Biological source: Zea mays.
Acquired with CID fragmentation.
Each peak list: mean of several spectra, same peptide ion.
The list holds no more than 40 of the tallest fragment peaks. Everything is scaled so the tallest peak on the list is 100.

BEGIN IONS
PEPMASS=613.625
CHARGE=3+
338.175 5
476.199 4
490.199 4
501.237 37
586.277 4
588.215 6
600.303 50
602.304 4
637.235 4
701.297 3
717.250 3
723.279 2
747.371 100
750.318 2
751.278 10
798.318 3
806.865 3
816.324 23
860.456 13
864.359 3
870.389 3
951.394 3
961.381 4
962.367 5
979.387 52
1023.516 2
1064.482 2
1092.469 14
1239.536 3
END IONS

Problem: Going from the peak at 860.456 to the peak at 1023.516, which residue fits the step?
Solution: The difference is 163.060, which corresponds to tyrosine (Y), residue mass 163.063.

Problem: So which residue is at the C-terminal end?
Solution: R, arginine.

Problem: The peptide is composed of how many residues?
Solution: Residues: 14.

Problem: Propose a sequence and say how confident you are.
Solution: VENKDDDYIFVYYR
Est. probability: 99%

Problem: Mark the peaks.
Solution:
* 747.37 = y5
* 979.39 = b8
* 600.30 = y4
* 501.24 = y3
* 816.32 = b7
* 1092.47 = b9
* 860.46 = y6
* 338.18 = y2
* 962.37 = b8-NH3
* 961.38 = b8-H2O
* 490.20 = b8^2
* 586.28 = b5
* 701.30 = b6
* 1239.54 = b10
* 870.39 = y13^2
* 951.39 = a8
* 798.32 = b7-H2O
* 1064.48 = a9
* 1023.52 = y7